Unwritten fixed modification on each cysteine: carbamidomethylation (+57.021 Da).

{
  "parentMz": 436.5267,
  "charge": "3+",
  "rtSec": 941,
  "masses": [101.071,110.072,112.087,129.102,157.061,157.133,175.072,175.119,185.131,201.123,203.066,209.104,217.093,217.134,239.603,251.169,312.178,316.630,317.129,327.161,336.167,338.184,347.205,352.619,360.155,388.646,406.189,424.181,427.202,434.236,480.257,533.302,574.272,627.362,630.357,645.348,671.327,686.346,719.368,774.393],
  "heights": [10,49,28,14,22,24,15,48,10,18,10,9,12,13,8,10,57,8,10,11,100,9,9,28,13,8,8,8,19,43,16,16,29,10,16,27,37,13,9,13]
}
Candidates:
#1 HRLEDAVSATR with an iron(III) ion in place of three protons (+52.911 Da); the site is not settled	strong
Protein: Chaperonin GroEL 1 (groEL1, Q0RRL9)
Residues: 392-402
Observed mass: 1306.558 Da
Annotated peaks: y1 (175.119); y3 (347.205); y4 (434.236); y5 (533.302); y7 (719.368); b5²⁺ (352.619); imm. H (110.072); imm. R-NH3 (112.087)

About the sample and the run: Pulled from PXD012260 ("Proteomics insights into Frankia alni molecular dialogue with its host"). The sample is from Frankia alni ACN14a. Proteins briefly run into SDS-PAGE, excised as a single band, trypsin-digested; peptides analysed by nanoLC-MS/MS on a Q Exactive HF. Recorded for this sample: strain: ACN14a. Enzyme used for proteolysis: trypsin.